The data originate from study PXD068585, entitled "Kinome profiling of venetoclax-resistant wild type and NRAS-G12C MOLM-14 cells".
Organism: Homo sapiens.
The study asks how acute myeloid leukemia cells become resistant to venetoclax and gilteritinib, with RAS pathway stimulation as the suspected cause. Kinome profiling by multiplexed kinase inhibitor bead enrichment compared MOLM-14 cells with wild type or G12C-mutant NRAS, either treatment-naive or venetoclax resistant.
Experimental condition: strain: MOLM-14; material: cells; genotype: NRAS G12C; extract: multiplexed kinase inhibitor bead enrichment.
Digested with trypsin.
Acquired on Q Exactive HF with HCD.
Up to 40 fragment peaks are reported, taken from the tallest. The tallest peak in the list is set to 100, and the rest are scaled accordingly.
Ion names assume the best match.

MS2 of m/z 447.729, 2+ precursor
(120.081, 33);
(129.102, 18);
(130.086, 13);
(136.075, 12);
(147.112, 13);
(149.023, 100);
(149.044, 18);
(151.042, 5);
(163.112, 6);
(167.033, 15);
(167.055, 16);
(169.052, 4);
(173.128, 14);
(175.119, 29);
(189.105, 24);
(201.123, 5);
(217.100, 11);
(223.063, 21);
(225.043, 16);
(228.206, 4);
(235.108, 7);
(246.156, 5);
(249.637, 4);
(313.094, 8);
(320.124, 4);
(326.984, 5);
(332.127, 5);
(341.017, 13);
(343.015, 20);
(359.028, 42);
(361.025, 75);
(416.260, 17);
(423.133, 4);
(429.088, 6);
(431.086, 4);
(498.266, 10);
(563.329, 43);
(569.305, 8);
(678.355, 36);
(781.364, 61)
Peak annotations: 175.12 y1 | 246.16 y2 | 416.26 y4 | 563.33 y5 | 332.13 b3 | 217.10 a2 | 120.08 imm(F)
Peptide call: M(+15.99)PSFGLAR (probable, 95%)
Modifications: oxidation on M1
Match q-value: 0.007
From protein: Periaxin (PRX, Q9BXM0)
Residues: 1063-1070
Species: Homo sapiens